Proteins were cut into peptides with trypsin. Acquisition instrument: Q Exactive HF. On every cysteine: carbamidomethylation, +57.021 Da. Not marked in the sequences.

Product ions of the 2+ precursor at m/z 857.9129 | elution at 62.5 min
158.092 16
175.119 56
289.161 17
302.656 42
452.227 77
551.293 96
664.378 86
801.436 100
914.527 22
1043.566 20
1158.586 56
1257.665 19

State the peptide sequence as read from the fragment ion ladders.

The neutral mass is 1713.811 Da for the 2+ precursor at m/z 857.9129.

Reading from the C-terminal end, the y series starts at water plus a proton (19.018):
y1 175.119: +156.101 = R
y2 289.161: +114.042 = N
y3 452.227: +163.066 = Y
y4 551.293: +99.066 = V
y5 664.378: +113.085 = L/I
y6 801.436: +137.058 = H
y7 914.527: +113.091 = L/I
y8 1043.566: +129.039 = E
y9 1158.586: +115.020 = D
y10 1257.665: +99.079 = V
From the final y ion to the whole peptide (MH+): 457.15 = residues not identified by this step

These singly charged ions give only part of the sequence: [457.15 Da]VDELHLVYNR. L = Leu or Ile.

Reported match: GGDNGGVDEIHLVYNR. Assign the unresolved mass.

GGDNGG weighs 457.156, for the gap of 457.15.
Calculated mass 1713.807 Da; observed 1713.811 Da.

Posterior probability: 0.99
Annotation: 158.092 y1-NH3, 175.119 y1, 289.161 y2, 452.227 y3, 551.293 y4, 664.378 y5, 801.436 y6, 914.527 y7, 1043.566 y8, 1158.586 y9, 1257.665 y10